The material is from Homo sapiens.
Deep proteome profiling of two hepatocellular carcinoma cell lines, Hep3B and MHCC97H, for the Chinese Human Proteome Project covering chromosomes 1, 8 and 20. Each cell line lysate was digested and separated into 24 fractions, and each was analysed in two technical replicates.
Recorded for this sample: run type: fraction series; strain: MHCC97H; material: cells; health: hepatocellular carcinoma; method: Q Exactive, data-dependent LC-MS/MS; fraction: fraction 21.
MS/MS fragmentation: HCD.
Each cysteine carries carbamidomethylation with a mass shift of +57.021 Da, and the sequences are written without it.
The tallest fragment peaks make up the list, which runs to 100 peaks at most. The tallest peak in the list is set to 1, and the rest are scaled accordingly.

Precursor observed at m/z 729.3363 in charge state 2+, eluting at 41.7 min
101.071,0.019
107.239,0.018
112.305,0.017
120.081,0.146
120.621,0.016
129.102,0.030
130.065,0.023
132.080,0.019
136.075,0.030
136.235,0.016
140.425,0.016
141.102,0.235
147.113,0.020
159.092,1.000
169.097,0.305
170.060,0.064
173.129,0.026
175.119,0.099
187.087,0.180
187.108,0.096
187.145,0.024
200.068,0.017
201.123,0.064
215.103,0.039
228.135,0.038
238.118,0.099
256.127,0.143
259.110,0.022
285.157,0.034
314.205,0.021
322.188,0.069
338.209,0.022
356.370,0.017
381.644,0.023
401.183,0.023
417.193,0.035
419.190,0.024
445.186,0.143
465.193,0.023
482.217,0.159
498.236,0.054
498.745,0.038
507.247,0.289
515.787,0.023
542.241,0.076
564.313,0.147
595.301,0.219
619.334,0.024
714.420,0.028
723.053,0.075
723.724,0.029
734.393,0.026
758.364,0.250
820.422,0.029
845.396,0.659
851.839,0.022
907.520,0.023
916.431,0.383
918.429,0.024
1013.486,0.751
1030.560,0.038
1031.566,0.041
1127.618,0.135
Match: [-17.0265]-QFWPASYLCFR
Match confidence: 99%
Mods: cyclisation to pyroglutamate on the N-terminus | Precursor error: -1.2 ppm | Species: Homo sapiens | Observed mass: 1456.658 Da | Residues the ladder does not order: Q1-F2
Peaks accounted for:
m/z 101.071: imm. Q
m/z 120.081: imm. F
m/z 136.075: imm. Y
m/z 141.102: int PA-CO
m/z 159.092: imm. W
m/z 169.097: int PA
m/z 175.119: y1
m/z 238.118: int PAS-H2O
m/z 256.127: int PAS
m/z 259.110: b2
m/z 322.188: y2
m/z 417.193: a3
m/z 419.190: int PASY
m/z 445.186: b3
m/z 465.193: y3-NH3
m/z 482.217: y3
m/z 507.247: y8++
m/z 542.241: b4
m/z 595.301: y4
m/z 758.364: y5
m/z 845.396: y6
m/z 916.431: y7
m/z 1013.486: y8